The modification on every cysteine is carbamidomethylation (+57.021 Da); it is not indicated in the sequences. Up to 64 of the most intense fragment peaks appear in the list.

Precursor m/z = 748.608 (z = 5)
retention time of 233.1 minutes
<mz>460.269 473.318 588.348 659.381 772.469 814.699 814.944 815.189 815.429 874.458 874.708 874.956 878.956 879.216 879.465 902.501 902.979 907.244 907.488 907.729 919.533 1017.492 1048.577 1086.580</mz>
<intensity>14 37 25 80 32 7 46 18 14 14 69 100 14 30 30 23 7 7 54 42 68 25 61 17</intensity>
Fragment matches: y4 = 473.318 | y5 = 588.348 | y6 = 659.381 | y7 = 772.469 | y8 = 919.533 | y8++ = 460.269 | y9 = 1048.577 | y16++ = 902.501
Candidate: ILQEPHASLTEQYQALLKTEGLNIEFLADGIKR
Confidence: doubtful, 30%
Alternatives: ILQEPHASLTEQYQALLKTEGLNIEFIADGIKR (doubtful, 30%)

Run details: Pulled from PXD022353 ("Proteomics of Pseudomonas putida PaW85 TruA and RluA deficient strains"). Derived from Pseudomonas putida KT2440. Sample details: strain: PaW85 (KT2440 isogenic); material: whole cells; genotype: truA deletion; medium: M9 glucose + casamino acids; time: mid-log phase. Enzyme used for proteolysis: trypsin. Instrument = LTQ Orbitrap XL.